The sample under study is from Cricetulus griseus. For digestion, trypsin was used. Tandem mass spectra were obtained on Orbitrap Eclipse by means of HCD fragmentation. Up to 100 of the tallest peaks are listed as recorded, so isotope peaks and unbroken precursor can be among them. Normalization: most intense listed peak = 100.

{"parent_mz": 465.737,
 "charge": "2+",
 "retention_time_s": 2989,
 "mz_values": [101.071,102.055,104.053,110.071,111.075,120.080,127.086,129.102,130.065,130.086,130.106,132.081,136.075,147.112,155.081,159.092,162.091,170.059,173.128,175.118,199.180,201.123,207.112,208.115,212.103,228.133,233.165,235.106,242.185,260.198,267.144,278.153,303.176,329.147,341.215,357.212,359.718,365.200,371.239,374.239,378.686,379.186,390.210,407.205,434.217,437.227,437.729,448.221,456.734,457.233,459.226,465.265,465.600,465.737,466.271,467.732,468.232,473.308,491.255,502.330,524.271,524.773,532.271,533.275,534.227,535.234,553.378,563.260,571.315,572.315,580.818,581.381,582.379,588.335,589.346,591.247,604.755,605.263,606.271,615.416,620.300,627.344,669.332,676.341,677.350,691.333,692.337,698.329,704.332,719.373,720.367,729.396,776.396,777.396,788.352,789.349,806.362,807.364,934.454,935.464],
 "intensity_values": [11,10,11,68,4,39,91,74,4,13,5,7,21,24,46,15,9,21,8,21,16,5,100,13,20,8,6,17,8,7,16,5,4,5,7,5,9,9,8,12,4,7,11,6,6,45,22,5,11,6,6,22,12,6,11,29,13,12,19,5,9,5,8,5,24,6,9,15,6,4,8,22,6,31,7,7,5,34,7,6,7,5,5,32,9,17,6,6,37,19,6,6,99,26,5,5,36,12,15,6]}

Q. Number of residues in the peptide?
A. It contains 9 residues.

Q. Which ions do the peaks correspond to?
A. 147.11 is y1, 260.20 is y2, 374.24 is y3, 473.31 is y4, 588.34 is y5, 719.37 is y6, 776.40 is y7, 437.23 is y8(2+), 155.08 is b2, 212.10 is b3, 129.10 is y1-18, 130.09 is y1-17, 242.19 is y2-18, 357.21 is y3-17, 127.09 is a2, 456.73 is precursor-18(2+), 465.74 is precursor(2+), 329.15 is int(DVN), 104.05 is Imm-M, 130.11 is y1-18 isotope, 437.73 is y8(2+) isotope, 457.23 is precursor-18(2+) isotope, 777.40 is y7 isotope

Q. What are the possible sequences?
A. GPGMDVNLK (0.99)